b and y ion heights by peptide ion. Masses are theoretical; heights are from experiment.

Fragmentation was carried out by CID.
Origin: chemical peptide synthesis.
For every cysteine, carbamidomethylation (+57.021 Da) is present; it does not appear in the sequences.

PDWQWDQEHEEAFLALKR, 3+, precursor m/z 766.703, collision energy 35
- 213.087 | 1 b2
- 244.171 | 1 y4^2
- 300.713 | 1 y5^2
- 303.214 | 2 y2
- 374.247 | 1 y6^2
- 399.166 | 7 b3
- 409.766 | 1 y7^2
- 416.298 | 6 y3
- 474.287 | 1 y8^2
- 487.335 | 9 y4
- 527.225 | 10 b4
- 538.809 | 2 y9^2
- 600.419 | 8 y5
- 607.338 | 11 y10^2
- 611.749 | 4 b9^2
- 671.859 | 3 y11^2
- 676.271 | 7 b10^2
- 713.304 | 5 b5
- 735.889 | 15 y12^2
- 740.792 | 9 b11^2
- 747.488 | 11 y6
- 776.310 | 4 b12^2
- 793.402 | 36 y13^2
- 818.525 | 9 y7
- 828.331 | 10 b6
- 849.845 | 5 b13^2
- 886.442 | 100 y14^2
- 906.387 | 4 b14^2
- 941.905 | 37 b15^2
- 947.567 | 10 y8
- 950.471 | 24 y15^2
- 956.390 | 2 b7
- 998.447 | 3 b16^2
- 1043.511 | 61 y16^2
- 1062.495 | 2 b17^2
- 1076.610 | 7 y9
- 1085.432 | 3 b8
- 1101.024 | 29 y17^2
- 1213.669 | 2 y10
- 1222.491 | 1 b9
- 1342.711 | 1 y11
- 1351.534 | 1 b10
- 1470.770 | 1 y12
- 1480.576 | 1 b11
- 1551.614 | 1 b12
- 1585.797 | 1 y13
- 1698.682 | 1 b13
- 1771.876 | 1 y14
- 1811.766 | 1 b14
- 1882.803 | 1 b15

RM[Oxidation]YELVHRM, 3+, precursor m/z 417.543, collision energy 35
- 150.058 | 4 y1
- 222.113 | 23 y3^2
- 234.107 | 1 b3^2
- 271.647 | 23 y4^2
- 298.628 | 9 b4^2
- 304.144 | 5 b2
- 306.159 | 11 y2
- 328.189 | 21 y5^2
- 355.171 | 6 b5^2
- 404.705 | 3 b6^2
- 443.218 | 100 y3
- 467.207 | 16 b3
- 473.234 | 4 b7^2
- 474.242 | 1 y7^2
- 542.287 | 61 y4
- 547.760 | 2 y8^2
- 551.285 | 7 b8^2
- 596.250 | 50 b4
- 655.371 | 11 y5
- 709.334 | 46 b5
- 784.413 | 1 y6
- 808.402 | 6 b6
- 945.461 | 1 b7
- 947.477 | 1 y7

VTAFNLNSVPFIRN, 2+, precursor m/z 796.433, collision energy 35
- 272.160 | 1 b3
- 289.162 | 5 y2
- 402.246 | 2 y3
- 419.229 | 1 b4
- 530.301 | 1 y9^2
- 533.272 | 1 b5
- 549.314 | 1 y4
- 587.322 | 1 y10^2
- 646.356 | 100 b6
- 646.367 | 100 y5
- 660.857 | 2 y11^2
- 696.375 | 2 y12^2
- 730.406 | 5 b13^2
- 745.436 | 7 y6
- 760.399 | 2 b7
- 832.468 | 7 y7
- 847.431 | 2 b8
- 946.499 | 35 b9
- 946.510 | 35 y8
- 1043.552 | 1 b10
- 1059.595 | 4 y9
- 1173.637 | 5 y10
- 1190.620 | 1 b11
- 1303.704 | 4 b12
- 1320.706 | 1 y11
- 1391.743 | 1 y12
- 1459.806 | 1 b13

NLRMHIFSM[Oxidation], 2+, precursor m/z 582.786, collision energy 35
- 166.053 | 3 y1
- 228.134 | 1 b2
- 253.085 | 36 y2
- 258.142 | 1 b4^2
- 325.652 | 1 y5^2
- 326.671 | 5 b5^2
- 383.213 | 17 b6^2
- 384.235 | 10 b3
- 391.172 | 1 y6^2
- 400.154 | 47 y3
- 456.747 | 29 b7^2
- 469.223 | 3 y7^2
- 500.263 | 38 b8^2
- 513.238 | 19 y4
- 515.276 | 11 b4
- 525.765 | 4 y8^2
- 650.297 | 8 y5
- 652.335 | 47 b5
- 765.419 | 100 b6
- 781.337 | 8 y6
- 912.487 | 57 b7
- 937.438 | 6 y7
- 999.519 | 10 b8
- 1050.522 | 1 y8

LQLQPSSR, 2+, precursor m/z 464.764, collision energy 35
- 175.119 | 1 y1
- 223.622 | 1 y4^2
- 242.150 | 56 b2
- 262.151 | 1 y2
- 287.651 | 1 y5^2
- 344.193 | 2 y6^2
- 349.183 | 1 y3
- 355.234 | 18 b3
- 408.222 | 6 y7^2
- 446.236 | 69 y4
- 483.293 | 20 b4
- 574.294 | 30 y5
- 580.345 | 1 b5
- 667.377 | 1 b6
- 687.378 | 100 y6
- 754.409 | 1 b7
- 815.437 | 1 y7

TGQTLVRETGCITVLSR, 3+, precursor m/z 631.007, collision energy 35
- 188.121 | 1 y3^2
- 237.655 | 1 y4^2
- 262.151 | 7 y2
- 287.135 | 6 b3
- 288.179 | 2 y5^2
- 344.721 | 2 y6^2
- 375.235 | 21 y3
- 378.722 | 1 b7^2
- 388.183 | 6 b4
- 424.737 | 3 y7^2
- 443.243 | 3 b8^2
- 453.247 | 2 y8^2
- 474.303 | 26 y4
- 493.767 | 13 b9^2
- 501.267 | 14 b5
- 503.771 | 4 y9^2
- 522.278 | 4 b10^2
- 568.292 | 4 y10^2
- 575.351 | 63 y5
- 600.335 | 15 b6
- 602.293 | 32 b11^2
- 646.343 | 38 y11^2
- 658.835 | 22 b12^2
- 688.435 | 21 y6
- 695.877 | 100 y12^2
- 709.359 | 28 b13^2
- 752.419 | 43 y13^2
- 756.436 | 3 b7
- 758.893 | 8 b14^2
- 802.943 | 75 y14^2
- 815.435 | 18 b15^2
- 848.466 | 9 y7
- 858.951 | 9 b16^2
- 866.972 | 11 y15^2
- 885.479 | 3 b8
- 895.483 | 5 y16^2
- 905.487 | 18 y8
- 986.527 | 4 b9
- 1006.535 | 2 y9
- 1043.548 | 3 b10
- 1135.578 | 1 y10
- 1203.579 | 2 b11
- 1291.679 | 1 y11
- 1316.663 | 1 b12
- 1516.779 | 1 b14

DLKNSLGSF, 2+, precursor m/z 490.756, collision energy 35
- 166.086 | 46 y1
- 229.118 | 32 b2
- 236.132 | 1 b4^2
- 253.118 | 22 y2
- 310.140 | 30 y3
- 336.190 | 1 b6^2
- 357.213 | 8 b3
- 364.701 | 1 b7^2
- 376.701 | 4 y7^2
- 408.217 | 17 b8^2
- 423.224 | 9 y4
- 433.243 | 4 y8^2
- 471.256 | 4 b4
- 510.256 | 3 y5
- 558.288 | 10 b5
- 624.299 | 20 y6
- 671.372 | 59 b6
- 728.394 | 24 b7
- 752.394 | 100 y7
- 815.426 | 68 b8
- 865.478 | 1 y8

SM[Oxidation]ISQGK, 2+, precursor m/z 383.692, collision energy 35
- 147.113 | 4 y1
- 204.134 | 1 y2
- 210.116 | 1 y4^2
- 235.075 | 41 b2
- 266.658 | 3 y5^2
- 332.193 | 1 y3
- 340.176 | 6 y6^2
- 348.159 | 2 b3
- 419.225 | 1 y4
- 435.191 | 1 b4
- 532.309 | 100 y5
- 563.249 | 1 b5
- 620.271 | 2 b6
- 679.344 | 1 y6

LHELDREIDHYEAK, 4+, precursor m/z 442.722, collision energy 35
- 126.079 | 1 b2^2
- 147.113 | 6 y1
- 174.100 | 1 y3^2
- 216.443 | 1 y5^3
- 218.150 | 36 y2
- 247.142 | 1 b4^2
- 251.150 | 53 b2
- 255.632 | 9 y4^2
- 292.480 | 1 y7^3
- 298.487 | 1 b7^3
- 304.656 | 1 b5^2
- 324.161 | 24 y5^2
- 335.494 | 3 y8^3
- 336.182 | 1 b8^3
- 347.193 | 6 y3
- 374.524 | 1 b9^3
- 380.193 | 7 b3
- 381.674 | 10 y6^2
- 382.706 | 12 b6^2
- 387.528 | 26 y9^3
- 420.211 | 34 b10^3
- 438.217 | 1 y7^2
- 447.227 | 2 b7^2
- 463.565 | 16 y11^3
- 474.565 | 8 b11^3
- 493.277 | 3 b4
- 502.738 | 3 y8^2
- 503.769 | 9 b8^2
- 506.579 | 100 y12^3
- 510.256 | 36 y4
- 517.579 | 66 b12^3
- 561.283 | 40 b9^2
- 580.788 | 4 y9^2
- 608.304 | 8 b5
- 629.812 | 31 b10^2
- 638.302 | 3 y10^2
- 647.315 | 4 y5
- 711.344 | 4 b11^2
- 759.365 | 3 y12^2
- 762.342 | 2 y6
- 764.405 | 1 b6
- 775.865 | 2 b12^2
- 811.384 | 1 b13^2
- 875.426 | 1 y7
- 893.448 | 1 b7
- 1004.468 | 1 y8
- 1006.532 | 1 b8
- 1121.559 | 3 b9

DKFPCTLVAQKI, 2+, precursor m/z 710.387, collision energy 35
- 244.129 | 7 b2
- 260.197 | 5 y2
- 336.226 | 1 y6^2
- 375.168 | 1 b6^2
- 388.255 | 1 y3
- 391.198 | 26 b3
- 431.710 | 1 b7^2
- 459.293 | 11 y4
- 466.765 | 1 y8^2
- 481.244 | 1 b8^2
- 488.250 | 1 b4
- 515.292 | 4 y9^2
- 516.763 | 1 b9^2
- 558.361 | 7 y5
- 580.792 | 2 b10^2
- 588.826 | 19 y10^2
- 644.840 | 6 b11^2
- 648.281 | 3 b5
- 652.873 | 25 y11^2
- 671.445 | 4 y6
- 749.329 | 2 b6
- 772.493 | 4 y7
- 862.413 | 6 b7
- 932.523 | 3 y8
- 961.481 | 18 b8
- 1029.576 | 100 y9
- 1032.518 | 7 b9
- 1160.577 | 18 b10
- 1176.645 | 24 y10
- 1288.672 | 1 b11

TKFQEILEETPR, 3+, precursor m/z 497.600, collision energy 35
- 175.119 | 3 y1
- 187.113 | 1 y3^2
- 189.113 | 1 b3^2
- 230.150 | 12 b2
- 251.635 | 2 y4^2
- 253.142 | 1 b4^2
- 272.172 | 19 y2
- 316.156 | 12 y5^2
- 317.663 | 2 b5^2
- 372.698 | 70 y6^2
- 373.219 | 70 y3
- 374.205 | 33 b6^2
- 377.218 | 1 b3
- 429.240 | 7 y7^2
- 430.747 | 64 b7^2
- 495.269 | 1 b8^2
- 502.262 | 6 y4
- 505.277 | 4 b4
- 557.791 | 1 y9^2
- 559.790 | 24 b9^2
- 610.314 | 15 b10^2
- 631.305 | 100 y5
- 631.325 | 100 y10^2
- 634.320 | 11 b5
- 695.372 | 1 y11^2
- 744.389 | 25 y6
- 747.404 | 32 b6
- 857.473 | 1 y7
- 860.488 | 15 b7
- 986.515 | 1 y8
- 989.530 | 3 b8
- 1118.573 | 1 b9

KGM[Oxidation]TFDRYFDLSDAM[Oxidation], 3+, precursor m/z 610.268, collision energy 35
- 186.124 | 1 b2
- 237.090 | 5 y2
- 291.141 | 1 b5^2
- 333.159 | 1 b3
- 352.117 | 5 y3
- 434.207 | 1 b4
- 439.149 | 3 y4
- 508.237 | 2 b8^2
- 552.233 | 2 y5
- 581.275 | 2 b5
- 639.285 | 4 b10^2
- 667.260 | 1 y6
- 695.827 | 23 b11^2
- 696.302 | 23 b6
- 698.298 | 2 y11^2
- 739.343 | 8 b12^2
- 748.822 | 1 y12^2
- 796.856 | 27 b13^2
- 814.329 | 2 y7
- 822.339 | 1 y13^2
- 832.375 | 100 b14^2
- 850.850 | 1 y14^2
- 852.403 | 1 b7
- 977.392 | 1 y8
- 1015.467 | 1 b8
- 1133.493 | 1 y9
- 1162.535 | 1 b9
- 1277.562 | 1 b10

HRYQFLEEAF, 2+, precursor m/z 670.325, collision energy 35
- 237.123 | 1 y2
- 294.167 | 4 b2
- 366.166 | 1 y3
- 366.682 | 1 b5^2
- 423.224 | 3 b6^2
- 457.231 | 1 b3
- 487.746 | 14 b7^2
- 495.209 | 1 y4
- 552.267 | 50 b8^2
- 585.289 | 7 b4
- 587.786 | 100 b9^2
- 608.293 | 2 y5
- 732.358 | 5 b5
- 755.361 | 1 y6
- 845.442 | 11 b6
- 883.420 | 1 y7
- 974.484 | 8 b7
- 1046.483 | 2 y8
- 1103.527 | 3 b8
- 1174.564 | 1 b9
- 1202.584 | 1 y9

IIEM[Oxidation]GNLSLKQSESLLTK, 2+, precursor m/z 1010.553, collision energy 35
- 356.218 | 2 b3
- 361.245 | 13 y3
- 474.329 | 7 y4
- 503.253 | 3 b4
- 517.298 | 2 y9^2
- 558.310 | 1 b10^2
- 560.275 | 5 b5
- 561.361 | 32 y5
- 617.356 | 1 y11^2
- 622.339 | 2 b11^2
- 665.855 | 1 b12^2
- 674.318 | 15 b6
- 690.403 | 8 y6
- 730.377 | 3 b13^2
- 730.920 | 4 y13^2
- 759.430 | 12 y14^2
- 773.893 | 8 b14^2
- 777.435 | 45 y7
- 787.402 | 23 b7
- 830.435 | 7 b15^2
- 832.948 | 60 y15^2
- 874.434 | 10 b8
- 886.977 | 3 b16^2
- 897.469 | 65 y16^2
- 905.494 | 67 y8
- 937.501 | 16 b17^2
- 954.011 | 18 y17^2
- 987.518 | 31 b9
- 1033.589 | 59 y9
- 1115.613 | 10 b10
- 1146.673 | 36 y10
- 1233.705 | 100 y11
- 1243.672 | 20 b11
- 1330.703 | 7 b12
- 1346.789 | 28 y12
- 1459.746 | 23 b13
- 1460.832 | 13 y13
- 1517.853 | 27 y14
- 1546.778 | 9 b14
- 1659.862 | 18 b15
- 1664.889 | 4 y15
- 1772.946 | 29 b16
- 1793.931 | 7 y16
- 1873.994 | 5 b17